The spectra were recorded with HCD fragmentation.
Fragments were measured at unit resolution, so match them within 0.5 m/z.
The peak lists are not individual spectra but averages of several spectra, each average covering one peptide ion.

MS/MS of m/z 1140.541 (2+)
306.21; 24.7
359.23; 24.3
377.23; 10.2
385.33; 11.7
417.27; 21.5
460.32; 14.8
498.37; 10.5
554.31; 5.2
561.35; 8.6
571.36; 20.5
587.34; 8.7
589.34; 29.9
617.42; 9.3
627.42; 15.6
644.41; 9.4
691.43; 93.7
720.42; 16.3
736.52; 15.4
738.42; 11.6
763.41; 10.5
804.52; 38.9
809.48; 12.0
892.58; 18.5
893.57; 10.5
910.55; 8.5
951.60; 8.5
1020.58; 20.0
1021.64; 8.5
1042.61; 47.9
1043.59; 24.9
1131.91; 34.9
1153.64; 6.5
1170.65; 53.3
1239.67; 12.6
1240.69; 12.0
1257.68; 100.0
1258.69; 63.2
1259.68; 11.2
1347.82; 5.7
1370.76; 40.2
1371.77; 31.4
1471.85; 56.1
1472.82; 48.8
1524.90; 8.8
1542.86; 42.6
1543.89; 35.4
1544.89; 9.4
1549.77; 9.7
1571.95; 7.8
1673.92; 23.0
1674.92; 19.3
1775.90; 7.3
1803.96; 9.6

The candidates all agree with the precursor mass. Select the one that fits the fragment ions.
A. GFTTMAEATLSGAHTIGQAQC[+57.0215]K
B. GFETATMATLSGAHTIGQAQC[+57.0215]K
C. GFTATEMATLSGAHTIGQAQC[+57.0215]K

Result: C, GFTATEMATLSGAHTIGQAQC[+57.0215]K. b and y ions with a match: 13 for A, 13 for B and 15 for C.

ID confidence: 99%
Assignments:
- 306.21: b3
- 359.23: b4-H2O
- 377.23: b4
- 417.27: y3-H2O
- 460.32: b5-H2O
- 589.34: b6-H2O
- 617.42: y5-NH3
- 691.43: y6
- 720.42: b7-H2O
- 736.52: y14^2+
- 738.42: b7
- 804.52: y7
- 809.48: b8
- 892.58: b9-H2O
- 893.57: b9-H2O iso1
- 910.55: b9
- 1042.61: y9
- 1043.59: y9 iso1
- 1131.91: prec-H2O^2+
- 1153.64: y11-NH3
- 1170.65: y11
- 1239.67: y12-H2O
- 1257.68: y12
- 1258.69: y12 iso1
- 1347.82: a14
- 1370.76: y13
- 1371.77: y13 iso1
- 1471.85: y14
- 1472.82: y14 iso1
- 1524.90: y15-H2O
- 1542.86: y15
- 1543.89: y15 iso1
- 1571.95: b16-H2O
- 1673.92: y16
- 1674.92: y16 iso1